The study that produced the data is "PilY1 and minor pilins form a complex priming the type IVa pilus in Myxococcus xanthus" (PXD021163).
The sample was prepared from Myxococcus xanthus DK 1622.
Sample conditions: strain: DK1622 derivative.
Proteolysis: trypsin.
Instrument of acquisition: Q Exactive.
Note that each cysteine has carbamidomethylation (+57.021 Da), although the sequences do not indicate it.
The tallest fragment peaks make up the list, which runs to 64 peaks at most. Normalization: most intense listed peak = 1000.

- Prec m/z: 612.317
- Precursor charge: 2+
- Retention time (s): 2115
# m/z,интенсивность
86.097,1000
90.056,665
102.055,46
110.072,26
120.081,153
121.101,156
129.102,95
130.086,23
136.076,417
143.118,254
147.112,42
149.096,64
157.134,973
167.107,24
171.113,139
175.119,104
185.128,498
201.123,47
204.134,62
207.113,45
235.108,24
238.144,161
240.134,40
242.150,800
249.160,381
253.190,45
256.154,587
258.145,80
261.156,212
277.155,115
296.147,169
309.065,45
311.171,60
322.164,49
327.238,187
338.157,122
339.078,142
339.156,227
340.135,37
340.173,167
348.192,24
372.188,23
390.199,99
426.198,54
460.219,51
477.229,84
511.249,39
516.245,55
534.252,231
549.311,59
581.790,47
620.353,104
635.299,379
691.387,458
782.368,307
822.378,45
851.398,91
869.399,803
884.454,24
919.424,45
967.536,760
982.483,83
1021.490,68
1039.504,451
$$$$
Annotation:
m/z 147.11: y1 +K
m/z 204.13: y2 +G
m/z 261.16: y3 +G
m/z 390.20: y4 +E
m/z 477.23: y5 +S
m/z 534.25: y6 +G
m/z 635.30: y7 +T
m/z 782.37: y8 +F
m/z 869.40: y9 +S
m/z 982.48: y10 +L
m/z 1039.50: y11 +G
m/z 185.13: b2 +AL
m/z 242.15: b3 +G
m/z 129.10: y1-H2O
m/z 130.09: y1-NH3
m/z 372.19: y4-H2O
m/z 516.25: y6-H2O
m/z 426.20: y9-H2O++
m/z 1021.49: y11-H2O
m/z 511.25: y11-H2O++
m/z 157.13: a2
m/z 143.12: int LG-CO
m/z 171.11: int LG
m/z 201.12: int LS
m/z 207.11: int SF-CO
m/z 235.11: int SF
m/z 240.13: int GLS-H2O
m/z 258.15: int GLS
m/z 348.19: int LSF
m/z 86.10: imm(L/I)
m/z 102.06: imm(E)
m/z 120.08: imm(F)
Suggested sequence: ALGLSFTGSEGGK (0.99)
Formula: C53H86N14O19 | Theoretical neutral mass: 1222.6194 Da | Intensity explained: 56% | Bonds covered: 11 of 12 | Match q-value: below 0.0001 | Protein: AsmA family protein (MXAN_0182, Q1DFV8) | Protein positions: 299-311 | Measured neutral mass: 1222.619 Da